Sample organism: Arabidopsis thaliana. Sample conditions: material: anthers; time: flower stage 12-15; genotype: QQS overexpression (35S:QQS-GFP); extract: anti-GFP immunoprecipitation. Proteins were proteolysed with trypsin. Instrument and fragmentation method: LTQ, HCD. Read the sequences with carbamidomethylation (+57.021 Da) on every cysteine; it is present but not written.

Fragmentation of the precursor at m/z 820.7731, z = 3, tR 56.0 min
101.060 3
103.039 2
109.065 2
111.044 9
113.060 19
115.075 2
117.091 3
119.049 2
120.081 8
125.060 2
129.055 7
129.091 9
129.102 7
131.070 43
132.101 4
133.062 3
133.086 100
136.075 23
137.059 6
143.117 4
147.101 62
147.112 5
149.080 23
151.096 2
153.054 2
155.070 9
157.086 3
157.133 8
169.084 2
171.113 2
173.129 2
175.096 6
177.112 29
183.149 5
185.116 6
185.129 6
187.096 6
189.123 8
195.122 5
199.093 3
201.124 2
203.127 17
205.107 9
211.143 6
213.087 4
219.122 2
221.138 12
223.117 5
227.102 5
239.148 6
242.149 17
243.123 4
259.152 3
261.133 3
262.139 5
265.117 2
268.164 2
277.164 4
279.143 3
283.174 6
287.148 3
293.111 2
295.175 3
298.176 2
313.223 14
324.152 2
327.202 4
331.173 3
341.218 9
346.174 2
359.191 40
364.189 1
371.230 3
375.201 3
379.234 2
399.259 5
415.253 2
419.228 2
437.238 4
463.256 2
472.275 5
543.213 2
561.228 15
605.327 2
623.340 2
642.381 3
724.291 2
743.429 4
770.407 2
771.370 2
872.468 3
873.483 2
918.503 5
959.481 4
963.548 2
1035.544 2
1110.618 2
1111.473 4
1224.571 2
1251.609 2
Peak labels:
y3	359.191
imm. Y	136.075
b3	242.149
a4	313.223
b4	341.218
imm. F	120.081
a2	157.133
y1-H2O	129.102
b2	185.129
y2	262.139
y1	147.112
y4	472.275
y7	743.429
y8	872.468
y6	642.381
y11	1251.609
b11	1110.618
y9	1035.544
b10	963.548
Putative IDs:
1) AIGVPEPLSVFVDTYETGLIPDK: 0.99
Modifications: none; Formula: C114H178N24O36; Matched intensity: 22%; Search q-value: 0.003; Order not fixed by the main ion series: A1-I2, P5-V10, D13-T14, G18-L19